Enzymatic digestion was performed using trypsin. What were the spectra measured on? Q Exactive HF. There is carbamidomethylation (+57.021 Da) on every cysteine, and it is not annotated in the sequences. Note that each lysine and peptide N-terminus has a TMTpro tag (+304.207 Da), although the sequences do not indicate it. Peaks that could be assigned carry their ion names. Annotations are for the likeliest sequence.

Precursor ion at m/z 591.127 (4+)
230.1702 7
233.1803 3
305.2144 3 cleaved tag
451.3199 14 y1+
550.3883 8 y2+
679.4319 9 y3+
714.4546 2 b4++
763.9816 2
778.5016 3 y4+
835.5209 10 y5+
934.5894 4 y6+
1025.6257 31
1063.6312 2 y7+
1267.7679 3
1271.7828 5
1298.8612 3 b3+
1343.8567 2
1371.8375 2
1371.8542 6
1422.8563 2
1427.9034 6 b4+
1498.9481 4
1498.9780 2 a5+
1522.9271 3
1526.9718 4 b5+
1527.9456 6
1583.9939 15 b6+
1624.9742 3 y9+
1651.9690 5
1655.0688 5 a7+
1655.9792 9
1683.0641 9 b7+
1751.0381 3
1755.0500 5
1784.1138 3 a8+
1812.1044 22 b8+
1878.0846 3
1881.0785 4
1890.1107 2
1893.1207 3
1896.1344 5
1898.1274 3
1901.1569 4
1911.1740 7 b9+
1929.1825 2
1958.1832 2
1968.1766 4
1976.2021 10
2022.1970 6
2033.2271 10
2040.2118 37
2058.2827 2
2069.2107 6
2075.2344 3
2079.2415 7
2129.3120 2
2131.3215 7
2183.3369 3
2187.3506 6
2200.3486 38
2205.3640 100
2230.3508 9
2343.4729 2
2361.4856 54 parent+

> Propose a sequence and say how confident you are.
KKEEVGVEVK (0.99)

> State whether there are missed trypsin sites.
No cut occurred after K1 and K2, so the count is 2.

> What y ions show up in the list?
y1, y2, y3, y4, y5, y6, y7 and y9.

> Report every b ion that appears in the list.
b3, b4, b5, b6, b7, b8 and b9.

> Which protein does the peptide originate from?
F-box only protein 21 (Predicted) (Fbxo21, A6J1M6), residues 487 to 496.